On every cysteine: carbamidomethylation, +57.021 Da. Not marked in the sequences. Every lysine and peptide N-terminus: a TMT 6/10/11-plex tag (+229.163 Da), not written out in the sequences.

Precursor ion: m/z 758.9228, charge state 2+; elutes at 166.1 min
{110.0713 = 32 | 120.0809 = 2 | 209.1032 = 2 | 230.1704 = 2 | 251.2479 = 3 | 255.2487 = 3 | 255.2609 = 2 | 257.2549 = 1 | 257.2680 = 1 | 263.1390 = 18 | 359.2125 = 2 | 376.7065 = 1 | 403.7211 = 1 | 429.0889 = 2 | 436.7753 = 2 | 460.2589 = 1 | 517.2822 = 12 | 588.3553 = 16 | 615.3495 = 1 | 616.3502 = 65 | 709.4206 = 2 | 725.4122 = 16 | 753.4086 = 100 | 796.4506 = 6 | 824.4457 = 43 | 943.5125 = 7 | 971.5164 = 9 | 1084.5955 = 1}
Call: ETGVHAFLGIPF (0.99)
Formula: C70[13C]4H110N15[15N]O18; Theoretical neutral mass: 1515.8289 Da; Mass error: +1.4 ppm; Backbone bonds with an ion: 9 of 11; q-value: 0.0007; Neutral mass: 1515.831 Da; Peptide ends: one end was not made by the enzyme
Ion assignments: imm. H (110.0713), imm. F (120.0809), int HA (209.1032), tag ion (230.1704), y2 (263.1390), b1 (359.2125), b6-H2O²⁺ (403.7211), b2 (460.2589), b3 (517.2822), a4 (588.3553), b4 (616.3502), a5 (725.4122), b5 (753.4086), a6 (796.4506), b6 (824.4457), a7 (943.5125), b7 (971.5164), b8 (1084.5955)

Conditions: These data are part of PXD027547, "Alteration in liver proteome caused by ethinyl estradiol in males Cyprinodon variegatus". The sample material stems from Cyprinodon variegatus. Sample details: run type: fraction series; material: liver; sex: male; TMT mix: 5 ethinyl estradiol 100 ng/L pools and 5 solvent control (DMSO) pools; time: 7 days exposure. Proteolysis: trypsin. The mass spectrometer used for acquisition was LTQ Orbitrap Elite.